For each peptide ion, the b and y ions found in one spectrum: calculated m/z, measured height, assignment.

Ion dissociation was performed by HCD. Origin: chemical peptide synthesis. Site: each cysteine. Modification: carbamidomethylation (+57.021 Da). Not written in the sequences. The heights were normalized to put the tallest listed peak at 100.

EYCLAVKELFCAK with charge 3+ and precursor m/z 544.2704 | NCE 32
```
147.11 [18] (y1)
218.15 [20] (y2)
263.13 [2] (y4++)
293.11 [3] (b2)
319.67 [2] (y5++)
378.18 [29] (y3)
448.24 [74] (y7++)
453.14 [2] (b3)
497.77 [37] (y8++)
525.25 [64] (y4)
533.29 [85] (y9++)
589.83 [86] (y10++)
638.33 [47] (y5)
669.85 [100] (y11++)
751.38 [13] (y12++)
767.38 [82] (y6)
895.47 [52] (y7)
994.54 [20] (y8)
1065.58 [20] (y9)
1178.66 [2] (y10)
```

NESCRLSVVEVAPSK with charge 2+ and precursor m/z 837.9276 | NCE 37
```
147.11 [23] (y1)
234.14 [34] (y2)
244.09 [8] (b2)
331.20 [100] (y3)
402.23 [28] (y4)
424.19 [4] (b7++)
473.72 [5] (b8++)
501.30 [4] (y5)
523.26 [6] (b9++)
587.78 [9] (b10++)
630.35 [3] (y6)
647.26 [5] (b5)
760.34 [1] (b6)
847.37 [8] (b7)
915.51 [1] (y9)
946.44 [21] (b8)
1045.51 [16] (b9)
1174.55 [63] (b10)
1273.62 [18] (b11)
1344.66 [33] (b12)
```

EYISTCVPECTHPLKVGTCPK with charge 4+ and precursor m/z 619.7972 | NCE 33
```
147.11 [3] (y1)
244.17 [12] (y2)
293.11 [10] (b2)
404.20 [5] (y3)
406.20 [3] (b3)
500.29 [6] (y9++)
505.24 [1] (y4)
541.94 [25] (y14+++)
562.27 [10] (y5)
568.82 [3] (y10++)
574.96 [1] (y15+++)
594.28 [1] (b5)
619.34 [20] (y11++)
661.33 [7] (y6)
699.36 [11] (y12++)
754.31 [1] (b6)
763.88 [10] (y13++)
789.43 [5] (y7)
812.40 [100] (y14++)
861.94 [8] (y15++)
941.95 [4] (y16++)
992.48 [1] (y17++)
999.57 [23] (y9)
1136.62 [4] (y10)
```

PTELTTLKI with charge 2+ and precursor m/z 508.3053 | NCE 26
```
132.10 [16] (y1)
199.11 [65] (b2)
260.20 [62] (y2)
328.15 [37] (b3)
373.28 [11] (y3)
441.23 [35] (b4)
442.76 [20] (b8++)
459.78 [4] (y8++)
474.33 [17] (y4)
542.28 [19] (b5)
575.38 [39] (y5)
643.33 [26] (b6)
688.46 [35] (y6)
756.41 [34] (b7)
817.50 [98] (y7)
884.51 [10] (b8)
918.55 [100] (y8)
```

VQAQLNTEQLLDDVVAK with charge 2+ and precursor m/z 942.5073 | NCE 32
```
147.11 [10] (y1)
218.15 [26] (y2)
228.13 [100] (b2)
299.17 [39] (b3)
317.22 [23] (y3)
416.29 [16] (y4)
427.23 [24] (b4)
531.31 [21] (y5)
540.31 [12] (b5)
646.34 [25] (y6)
654.36 [3] (b6)
729.40 [1] (y13++)
755.40 [3] (b7)
759.42 [25] (y7)
872.51 [19] (y8)
884.45 [4] (b8)
1000.57 [14] (y9)
1012.51 [2] (b9)
1125.59 [2] (b10)
1129.61 [17] (y10)
1230.66 [20] (y11)
1344.70 [36] (y12)
1457.78 [22] (y13)
1468.73 [1] (b13)
1585.84 [5] (y14)
1656.88 [13] (y15)
```

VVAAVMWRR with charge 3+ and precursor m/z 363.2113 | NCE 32
```
175.12 [70] (y1)
199.14 [9] (b2)
324.67 [4] (y4++)
374.21 [10] (y5++)
409.73 [19] (y6++)
445.24 [100] (y7++)
494.78 [37] (y8++)
517.30 [8] (y3)
648.34 [9] (y4)
747.41 [6] (y5)
818.45 [3] (y6)
```

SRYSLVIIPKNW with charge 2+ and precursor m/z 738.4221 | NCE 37
```
205.10 [13] (y1)
244.14 [4] (b2)
319.14 [18] (y2)
447.24 [6] (y3)
544.29 [23] (y4)
607.32 [14] (b5)
636.38 [5] (b11++)
706.39 [56] (b6)
819.47 [100] (b7)
932.56 [66] (b8)
1157.70 [15] (b10)
```